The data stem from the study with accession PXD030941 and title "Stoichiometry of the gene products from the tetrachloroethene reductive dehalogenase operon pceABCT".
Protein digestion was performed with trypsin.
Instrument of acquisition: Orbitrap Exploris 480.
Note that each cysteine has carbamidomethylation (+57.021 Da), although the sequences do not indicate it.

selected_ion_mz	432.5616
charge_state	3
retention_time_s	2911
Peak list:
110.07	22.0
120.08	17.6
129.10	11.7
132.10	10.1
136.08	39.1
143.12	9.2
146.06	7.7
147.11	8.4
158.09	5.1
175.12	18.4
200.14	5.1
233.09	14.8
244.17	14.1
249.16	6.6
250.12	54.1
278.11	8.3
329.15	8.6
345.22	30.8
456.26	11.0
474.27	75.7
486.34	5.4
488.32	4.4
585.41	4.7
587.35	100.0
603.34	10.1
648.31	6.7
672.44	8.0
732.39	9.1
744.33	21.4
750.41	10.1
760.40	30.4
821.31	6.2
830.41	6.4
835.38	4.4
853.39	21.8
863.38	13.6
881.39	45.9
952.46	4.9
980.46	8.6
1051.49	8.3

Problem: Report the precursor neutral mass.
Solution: (m/z − 1.00728) × 3 = 1294.663 Da.

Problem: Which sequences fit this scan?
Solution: RQQDESHVAIL
P(correct): 0.99

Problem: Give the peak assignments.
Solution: imm(H) at 110.07; y1 at 132.10; b5^2+ at 329.15; b6 at 744.33; y7-H2O at 750.41; a7 at 853.39; b7-H2O at 863.38; b7 at 881.39; a8 at 952.46; b8 at 980.46; b9 at 1051.49

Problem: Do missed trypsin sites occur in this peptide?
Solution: Cleavage did not occur after R1; the total is 1.

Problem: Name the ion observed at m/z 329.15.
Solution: m/z 329.15 is due to b5^2+, that is, the first 5 residues (RQQDE), charge 2+.